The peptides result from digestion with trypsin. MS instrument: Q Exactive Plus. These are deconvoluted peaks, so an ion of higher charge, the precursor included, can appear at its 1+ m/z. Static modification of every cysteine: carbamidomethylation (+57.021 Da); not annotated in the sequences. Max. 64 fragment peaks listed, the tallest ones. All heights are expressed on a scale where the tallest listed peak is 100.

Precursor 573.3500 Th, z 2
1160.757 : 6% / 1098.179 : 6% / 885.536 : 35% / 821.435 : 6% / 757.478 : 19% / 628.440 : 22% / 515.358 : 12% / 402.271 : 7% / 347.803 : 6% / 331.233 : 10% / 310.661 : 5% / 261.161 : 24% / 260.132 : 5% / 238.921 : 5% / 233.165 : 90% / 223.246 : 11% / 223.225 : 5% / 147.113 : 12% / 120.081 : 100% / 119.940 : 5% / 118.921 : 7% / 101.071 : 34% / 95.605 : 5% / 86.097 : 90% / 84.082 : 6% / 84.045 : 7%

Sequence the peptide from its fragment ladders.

The precursor ion at m/z 573.3500 carries charge 2+, so its neutral mass is 1144.685 Da.

From a start of water plus a proton (19.018), the y ions read from the C-terminal end:
y1 147.113: +128.095 = K
y3 331.233: +184.120 = perhaps A + L/I (order unknown)
y4 402.271: +71.038 = A
y5 515.358: +113.087 = L/I
y6 628.440: +113.082 = L/I
y7 757.478: +129.038 = E
y8 885.536: +128.058 = Q
From the last y ion up to MH+: 260.16 = perhaps F + L/I (order unknown)

Sequence with mass gaps: [gap 260.16]QELLA[gap 184.120]K. I and L are not distinguished.

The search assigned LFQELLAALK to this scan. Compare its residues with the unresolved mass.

Gap 260.16 -> LF (260.152)
Gap 184.120 -> AL (184.121)
Total: 1144.686 Da calculated, 1144.685 Da from the precursor.

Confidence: secure, 99%
Fragment matches: 84.05 (imm E-H2O), 84.08 (imm K-NH3), 86.10 (imm L/I), 101.07 (imm Q), 120.08 (imm F), 147.11 (y(1)), 233.17 (a(2)), 261.16 (b(2)), 331.23 (y(3)), 402.27 (y(4)), 515.36 (y(5)), 628.44 (y(6)), 757.48 (y(7)), 885.54 (y(8))